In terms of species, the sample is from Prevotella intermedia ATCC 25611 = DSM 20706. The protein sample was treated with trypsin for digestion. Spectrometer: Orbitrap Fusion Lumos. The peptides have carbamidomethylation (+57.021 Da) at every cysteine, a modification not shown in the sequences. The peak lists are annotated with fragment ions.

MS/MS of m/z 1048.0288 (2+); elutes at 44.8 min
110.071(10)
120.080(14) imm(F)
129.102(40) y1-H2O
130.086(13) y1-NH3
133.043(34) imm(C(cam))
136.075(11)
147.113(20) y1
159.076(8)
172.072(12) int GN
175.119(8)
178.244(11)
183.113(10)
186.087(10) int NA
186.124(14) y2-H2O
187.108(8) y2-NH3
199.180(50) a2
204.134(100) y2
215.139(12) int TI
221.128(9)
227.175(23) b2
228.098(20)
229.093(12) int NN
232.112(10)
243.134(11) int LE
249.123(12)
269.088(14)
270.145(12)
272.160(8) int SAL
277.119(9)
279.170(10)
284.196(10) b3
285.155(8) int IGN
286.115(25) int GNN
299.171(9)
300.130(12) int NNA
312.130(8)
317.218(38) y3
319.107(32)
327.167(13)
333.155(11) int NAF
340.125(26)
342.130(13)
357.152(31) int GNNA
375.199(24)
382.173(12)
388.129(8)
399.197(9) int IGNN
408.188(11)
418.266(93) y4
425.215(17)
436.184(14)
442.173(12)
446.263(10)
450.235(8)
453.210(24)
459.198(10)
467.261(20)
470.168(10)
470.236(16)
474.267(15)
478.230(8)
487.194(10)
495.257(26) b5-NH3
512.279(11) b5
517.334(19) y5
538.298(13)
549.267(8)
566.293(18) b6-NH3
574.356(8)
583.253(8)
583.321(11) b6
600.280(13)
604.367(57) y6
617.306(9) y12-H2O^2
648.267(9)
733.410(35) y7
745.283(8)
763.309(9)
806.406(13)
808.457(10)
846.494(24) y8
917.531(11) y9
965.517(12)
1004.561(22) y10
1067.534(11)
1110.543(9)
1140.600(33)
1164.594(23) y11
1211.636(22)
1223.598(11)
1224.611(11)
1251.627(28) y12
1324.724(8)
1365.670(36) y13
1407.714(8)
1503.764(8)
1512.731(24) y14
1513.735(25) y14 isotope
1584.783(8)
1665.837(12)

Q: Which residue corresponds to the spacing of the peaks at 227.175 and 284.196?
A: The two peaks differ by 57.021; this matches glycine (G), residue mass 57.021.

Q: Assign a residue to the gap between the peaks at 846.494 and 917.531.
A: The step is 71.037; alanine (A) has residue mass 71.037 and matches it.

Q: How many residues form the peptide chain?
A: 20 residues long.

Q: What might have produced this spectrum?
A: IIGNNAFNSCSALESVTIGK
Posterior probability: 0.99
Likely interfering peptide: TGCVEFLAEPYSHGLAALGNEDSFKAEVK (3+, m/z 1047.17): 159.076 [b2], 319.107 [b3], 446.263 [y4], 574.356 [y5], 808.457 [y7], 1223.598 [y11], 1407.714 [y13]